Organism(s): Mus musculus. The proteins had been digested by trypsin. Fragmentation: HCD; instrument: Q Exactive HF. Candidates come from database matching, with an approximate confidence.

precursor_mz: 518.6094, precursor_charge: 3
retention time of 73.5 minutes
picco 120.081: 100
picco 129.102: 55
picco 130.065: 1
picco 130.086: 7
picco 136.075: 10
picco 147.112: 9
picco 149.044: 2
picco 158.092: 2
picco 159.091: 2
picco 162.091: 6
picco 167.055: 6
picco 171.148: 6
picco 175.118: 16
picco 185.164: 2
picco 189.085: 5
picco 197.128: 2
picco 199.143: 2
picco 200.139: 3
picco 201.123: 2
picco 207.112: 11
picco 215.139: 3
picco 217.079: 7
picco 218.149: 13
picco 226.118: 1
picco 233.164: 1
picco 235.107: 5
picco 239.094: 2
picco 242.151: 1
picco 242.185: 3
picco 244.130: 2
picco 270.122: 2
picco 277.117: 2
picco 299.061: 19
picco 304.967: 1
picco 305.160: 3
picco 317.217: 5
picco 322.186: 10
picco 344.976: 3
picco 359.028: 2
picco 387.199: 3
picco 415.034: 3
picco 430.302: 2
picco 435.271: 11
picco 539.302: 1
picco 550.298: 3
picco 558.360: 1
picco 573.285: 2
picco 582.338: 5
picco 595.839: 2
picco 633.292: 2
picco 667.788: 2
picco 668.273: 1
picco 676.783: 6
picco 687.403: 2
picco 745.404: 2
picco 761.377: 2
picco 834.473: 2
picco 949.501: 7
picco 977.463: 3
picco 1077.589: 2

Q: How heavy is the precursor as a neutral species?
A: The calculation (m/z − 1.00728) × 3 returns 1552.806 Da.

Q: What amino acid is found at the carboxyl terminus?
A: Residue: lysine (K).

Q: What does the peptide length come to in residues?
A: Length: 13 residues.

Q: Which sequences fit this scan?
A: FSELKDFEQLVAK
P(correct): 99%
Not ruled out: none in contention

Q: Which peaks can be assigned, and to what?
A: y1 = 147.112, y2 = 218.149, y3 = 317.217, y4 = 430.302, y5 = 558.360, y6 = 687.403, y7 = 834.473, y8 = 949.501, y9 = 1077.589, y9++ = 539.302, y10++ = 595.839, b2 = 235.107, y1-H2O = 129.102, y1-NH3 = 130.086, y2-H2O = 200.139, y2-NH3 = 201.123, a2 = 207.112, internal-SE-CO = 189.085, internal-SE = 217.079, internal-QL = 242.151, internal-LK = 242.185, internal-KD = 244.130, internal-FE = 277.117, imm(F) = 120.081

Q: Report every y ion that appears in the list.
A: y1, y2, y3, y4, y5, y6, y7, y8, y9 and y10.

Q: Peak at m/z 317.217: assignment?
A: At m/z 317.217: y3, corresponding to the last 3 residues (VAK), charge 1+.

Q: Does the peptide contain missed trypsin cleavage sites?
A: No cut occurred after K5, so the count is 1.